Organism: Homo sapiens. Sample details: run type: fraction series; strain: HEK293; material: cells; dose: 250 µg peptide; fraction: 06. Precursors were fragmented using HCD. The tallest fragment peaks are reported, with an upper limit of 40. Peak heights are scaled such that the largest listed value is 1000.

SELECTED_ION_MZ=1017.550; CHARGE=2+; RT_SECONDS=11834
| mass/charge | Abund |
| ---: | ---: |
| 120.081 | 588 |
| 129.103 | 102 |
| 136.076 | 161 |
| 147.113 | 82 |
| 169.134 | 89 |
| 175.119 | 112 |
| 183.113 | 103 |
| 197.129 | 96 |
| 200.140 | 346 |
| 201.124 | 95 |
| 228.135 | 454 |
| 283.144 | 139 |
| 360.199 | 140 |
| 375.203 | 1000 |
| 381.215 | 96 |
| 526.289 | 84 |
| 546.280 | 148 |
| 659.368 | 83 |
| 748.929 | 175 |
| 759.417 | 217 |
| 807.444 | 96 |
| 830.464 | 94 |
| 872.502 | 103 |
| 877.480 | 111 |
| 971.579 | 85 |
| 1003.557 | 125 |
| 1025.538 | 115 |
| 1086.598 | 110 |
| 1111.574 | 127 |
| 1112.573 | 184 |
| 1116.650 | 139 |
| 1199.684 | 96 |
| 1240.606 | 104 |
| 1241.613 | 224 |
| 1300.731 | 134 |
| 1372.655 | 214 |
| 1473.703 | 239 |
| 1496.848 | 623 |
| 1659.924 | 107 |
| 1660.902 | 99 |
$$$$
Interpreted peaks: y1 (147.113), y3 (381.215), y6 (759.417), y7 (872.502), y8 (971.579), y9 (1086.598), y10 (1199.684), y11 (1300.731), y13 (1496.848), y13++ (748.929), y14 (1659.924), y14++ (830.464), b2 (228.135), b3 (375.203), y1-H2O (129.103), a2 (200.140), internal PV-CO (169.134), internal VT-H2O (183.113), internal PV (197.129), internal VT (201.124), internal PVTLD (526.289), immonium F (120.081), immonium Y (136.076)
Sequence: NLFYPVTLDVLHQIFSK
Est. probability: 0.90
Modified residues: none
Chemical formula: C98H148N22O25
From protein: Polypyrimidine tract-binding protein 1 (PTBP1, P26599)
Residues: 190-206
Observed mass: 2033.085 Da
Residues the ladder does not order: N1-L2, P5-V6, H12-I14, F15-S16